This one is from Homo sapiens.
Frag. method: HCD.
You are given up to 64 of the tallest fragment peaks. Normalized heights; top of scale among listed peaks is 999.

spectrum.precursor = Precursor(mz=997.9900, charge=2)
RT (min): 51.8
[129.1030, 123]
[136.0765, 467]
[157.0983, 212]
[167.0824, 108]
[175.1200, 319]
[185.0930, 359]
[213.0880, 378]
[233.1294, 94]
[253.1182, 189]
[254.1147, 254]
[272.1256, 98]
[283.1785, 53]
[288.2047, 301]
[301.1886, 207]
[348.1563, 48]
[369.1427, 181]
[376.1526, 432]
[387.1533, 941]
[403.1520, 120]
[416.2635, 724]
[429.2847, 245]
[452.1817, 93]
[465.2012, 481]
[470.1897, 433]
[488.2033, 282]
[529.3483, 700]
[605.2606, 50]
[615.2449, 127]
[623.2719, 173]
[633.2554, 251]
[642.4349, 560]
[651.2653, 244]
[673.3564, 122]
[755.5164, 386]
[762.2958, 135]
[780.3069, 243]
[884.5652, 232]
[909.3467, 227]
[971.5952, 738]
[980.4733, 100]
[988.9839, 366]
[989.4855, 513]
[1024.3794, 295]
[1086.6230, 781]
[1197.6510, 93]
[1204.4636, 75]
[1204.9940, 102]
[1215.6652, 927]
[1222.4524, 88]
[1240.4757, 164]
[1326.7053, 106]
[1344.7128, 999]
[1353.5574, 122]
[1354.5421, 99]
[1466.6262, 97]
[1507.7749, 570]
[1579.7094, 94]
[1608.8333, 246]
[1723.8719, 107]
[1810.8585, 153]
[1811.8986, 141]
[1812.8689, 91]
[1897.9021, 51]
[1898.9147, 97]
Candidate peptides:
1) PSSDTYEEDSELLLQIR: 0.99
Modifications: none
Calculated mass: 1993.9480 Da
Share of listed intensity explained: 78%
Backbone bonds with an ion: 16 of 16
Organism: Homo sapiens
Measured neutral mass: 1993.965 Da
Order not shown by the fragments: none
Peak annotations:
ion	m/z
immonium Y	136.08
a2	157.10
b2-18	167.08
y1	175.12
b2	185.09
b3-18	254.11
b3	272.13
y2	288.20
b4-18	369.14
b4	387.15
y3	416.26
b5-18	470.19
b5	488.20
y4	529.35
a6	623.27
b6-18	633.26
y5	642.43
b6	651.27
y6	755.52
b7-18	762.30
b7	780.31
y7	884.57
b8	909.35
y8	971.60
precursor-18(2+)	988.98
precursor-18(2+) iso1	989.49
b9	1024.38
y9	1086.62
y10-18	1197.65
y10	1215.67
b11-18	1222.45
y11-18	1326.71
y11	1344.71
b13	1466.63
y12	1507.77
b14	1579.71
y13	1608.83
y16	1897.90
y16 iso1	1898.91